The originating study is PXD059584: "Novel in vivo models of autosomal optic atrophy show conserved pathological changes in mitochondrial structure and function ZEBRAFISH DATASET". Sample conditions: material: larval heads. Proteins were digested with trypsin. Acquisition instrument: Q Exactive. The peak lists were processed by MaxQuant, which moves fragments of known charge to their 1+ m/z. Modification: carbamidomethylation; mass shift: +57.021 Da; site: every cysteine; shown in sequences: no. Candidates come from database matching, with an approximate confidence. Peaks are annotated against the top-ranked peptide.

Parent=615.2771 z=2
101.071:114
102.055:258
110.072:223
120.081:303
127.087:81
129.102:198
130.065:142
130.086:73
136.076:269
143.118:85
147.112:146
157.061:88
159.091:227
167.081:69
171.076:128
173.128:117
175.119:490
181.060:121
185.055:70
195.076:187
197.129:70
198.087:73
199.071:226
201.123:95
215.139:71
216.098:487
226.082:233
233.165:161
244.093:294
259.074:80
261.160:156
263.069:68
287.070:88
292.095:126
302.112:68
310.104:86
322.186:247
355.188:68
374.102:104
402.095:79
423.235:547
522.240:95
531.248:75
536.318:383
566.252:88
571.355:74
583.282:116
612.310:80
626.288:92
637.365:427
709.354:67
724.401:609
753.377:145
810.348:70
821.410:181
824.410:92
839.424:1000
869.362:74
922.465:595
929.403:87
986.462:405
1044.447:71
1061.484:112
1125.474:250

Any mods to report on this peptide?
Yes - oxidation on M3.

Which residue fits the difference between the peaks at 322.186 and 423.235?
Gap 101.049: threonine (T), residue mass 101.048.

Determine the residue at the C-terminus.
Arginine, i.e. R.

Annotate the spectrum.
immonium E 102.06
immonium F 120.08
y1 175.12
int TL-18 197.13
int TL 215.14
a2 216.10
b2-18 226.08
b2 244.09
int M[Oxidation]D 263.07
y2 322.19
b3-17 374.10
y3 423.24
y4 536.32
y5 637.37
y6 724.40
y7-18 821.41
y7 839.42
y8-64 922.47
y8 986.46

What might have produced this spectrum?
NEM[Oxidation]DSTLTFR
Chance of being right: 0.99

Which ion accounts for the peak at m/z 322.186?
The peak at m/z 322.186 comes from y2, that is, the last 2 residues (FR), charge 1+.

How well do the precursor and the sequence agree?
Error +0.2 ppm vs. calculated m/z 615.2770.

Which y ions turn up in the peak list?
y1, y2, y3, y4, y5, y6, y7 and y8.